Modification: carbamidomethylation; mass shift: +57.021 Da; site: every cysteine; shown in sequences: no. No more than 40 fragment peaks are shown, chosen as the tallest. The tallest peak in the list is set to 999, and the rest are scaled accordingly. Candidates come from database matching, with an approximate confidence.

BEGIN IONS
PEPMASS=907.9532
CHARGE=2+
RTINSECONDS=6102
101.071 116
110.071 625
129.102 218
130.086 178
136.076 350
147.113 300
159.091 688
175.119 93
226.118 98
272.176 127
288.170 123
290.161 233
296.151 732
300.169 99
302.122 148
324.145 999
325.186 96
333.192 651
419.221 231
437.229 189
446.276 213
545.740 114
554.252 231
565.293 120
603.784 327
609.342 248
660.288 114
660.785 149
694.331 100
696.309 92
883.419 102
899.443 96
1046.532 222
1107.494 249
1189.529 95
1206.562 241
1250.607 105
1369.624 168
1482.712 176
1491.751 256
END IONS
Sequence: HWLQENANNVYLWK (confidence 99%)
Theoretical neutral mass: 1813.8900 Da
Share of listed intensity explained: 85%
Cleavages seen: 9 of 13
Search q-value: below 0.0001
Source protein: Platelet glycoprotein Ib alpha chain (Gp1ba, O35930)
Protein positions: 234-247
Species: Mus musculus
Explained peaks:
Imm-Q	101.071
Imm-H	110.071
y1-H2O	129.102
y1-NH3	130.086
Imm-Y	136.076
y1	147.113
Imm-W	159.091
int WL-CO	272.176
a2	296.151
int WL	300.169
b2	324.145
y2	333.192
b3-H2O	419.221
b3	437.229
y3	446.276
b9-NH3++	545.740
b9++	554.252
b4	565.293
b10++	603.784
y4	609.342
b5	694.331
parent-NH3++	899.443
b9	1107.494
b10-NH3	1189.529
b10	1206.562
y10	1250.607
b11	1369.624
b12	1482.712
y12	1491.751

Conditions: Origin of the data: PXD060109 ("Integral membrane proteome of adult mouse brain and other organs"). Source species: Mus musculus. The proteins underwent trypsin digestion.